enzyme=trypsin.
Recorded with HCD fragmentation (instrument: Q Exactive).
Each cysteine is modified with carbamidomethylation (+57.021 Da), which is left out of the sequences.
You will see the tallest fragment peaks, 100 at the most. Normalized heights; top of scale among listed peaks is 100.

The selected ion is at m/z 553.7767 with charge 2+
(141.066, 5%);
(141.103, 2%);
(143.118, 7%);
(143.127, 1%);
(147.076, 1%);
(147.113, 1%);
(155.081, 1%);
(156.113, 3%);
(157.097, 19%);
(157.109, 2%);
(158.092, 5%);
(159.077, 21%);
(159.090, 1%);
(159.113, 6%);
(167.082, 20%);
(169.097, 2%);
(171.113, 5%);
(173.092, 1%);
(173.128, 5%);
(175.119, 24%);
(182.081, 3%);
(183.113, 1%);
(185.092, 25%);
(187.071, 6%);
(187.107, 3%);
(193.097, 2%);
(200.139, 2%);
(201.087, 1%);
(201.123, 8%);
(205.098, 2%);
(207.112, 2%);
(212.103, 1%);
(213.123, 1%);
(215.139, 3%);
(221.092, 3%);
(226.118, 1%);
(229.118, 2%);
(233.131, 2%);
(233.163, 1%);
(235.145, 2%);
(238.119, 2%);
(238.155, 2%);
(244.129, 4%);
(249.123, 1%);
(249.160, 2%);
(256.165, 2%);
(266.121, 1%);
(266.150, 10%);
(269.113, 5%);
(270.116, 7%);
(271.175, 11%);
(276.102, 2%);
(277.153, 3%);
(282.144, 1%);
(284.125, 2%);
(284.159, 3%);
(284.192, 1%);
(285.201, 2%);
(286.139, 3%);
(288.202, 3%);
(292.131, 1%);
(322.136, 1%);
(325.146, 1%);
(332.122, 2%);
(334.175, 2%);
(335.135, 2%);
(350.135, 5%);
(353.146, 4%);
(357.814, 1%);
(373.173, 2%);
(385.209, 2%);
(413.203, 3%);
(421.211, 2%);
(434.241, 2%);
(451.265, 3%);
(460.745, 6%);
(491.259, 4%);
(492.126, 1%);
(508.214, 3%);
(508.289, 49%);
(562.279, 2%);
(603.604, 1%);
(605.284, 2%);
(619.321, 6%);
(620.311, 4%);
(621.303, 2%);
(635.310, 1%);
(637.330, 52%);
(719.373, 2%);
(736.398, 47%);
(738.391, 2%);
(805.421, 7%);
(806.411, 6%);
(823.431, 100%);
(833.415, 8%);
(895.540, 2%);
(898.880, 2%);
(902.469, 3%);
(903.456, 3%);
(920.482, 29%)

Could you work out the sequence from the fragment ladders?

The precursor ion (m/z 553.7767, charge 2+) has a neutral mass of 1105.539 Da.

From a start of water plus a proton (19.018), the y ions read from the C-terminal end:
y1 175.119: +156.101 = R
y2 288.202: +113.083 = L/I
y3 451.265: +163.063 = Y
y4 508.289: +57.024 = G
y5 637.330: +129.041 = E
y6 736.398: +99.068 = V
y7 823.431: +87.033 = S
y8 920.482: +97.051 = P
Going from the last y ion to the whole peptide (MH+): 186.06 = a mass that would fit W, or A + D, or E + G

b ions in order from the N-terminus, measured from a proton (1.007):
b(n) 187.071: +186.064 = a mass that would fit W, or A + D, or E + G
b(n) 284.125: +97.054 = P

Together the steps give {186.064}PSVEGYLR, with each open stretch written as its mass. Mass does not tell L from I, so L stands for either.

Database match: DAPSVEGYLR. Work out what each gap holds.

Gap 186.064 -> DA (186.064)
The whole peptide comes to 1105.540 Da, against 1105.539 measured.

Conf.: 0.99
Fragment ions: y1 (175.119); y2 (288.202); y3 (451.265); y4 (508.289); y5 (637.330); y6 (736.398); y7 (823.431); y8 (920.482); y8^2 (460.745); b2 (187.071); b3 (284.125); y1-18 (157.109); y1-17 (158.092); y2-17 (271.175); y3-17 (434.241); y4-17 (491.259); y5-18 (619.321); y6-17 (719.373); y7-18 (805.421); y7-17 (806.411); y8-18 (902.469); y8-17 (903.456); b4-18 (353.146); a2 (159.077); int. AP-28 (141.103); int. PS-28 (157.097); int. SV-28 (159.113); int. PS-18 (167.082); int. AP (169.097); int. PS (185.092); int. SV (187.107); int. GY-28 (193.097); int. VE-28 (201.123); int. GY (221.092); int. VE (229.118); int. YL-28 (249.160); int. PSV-18 (266.150); int. YL (277.153); int. PSV (284.159); int. VEG (286.139); int. EGY-18 (332.122); int. GYL (334.175); int. EGY (350.135); int. SVEG (373.173); int. PSVE (413.203)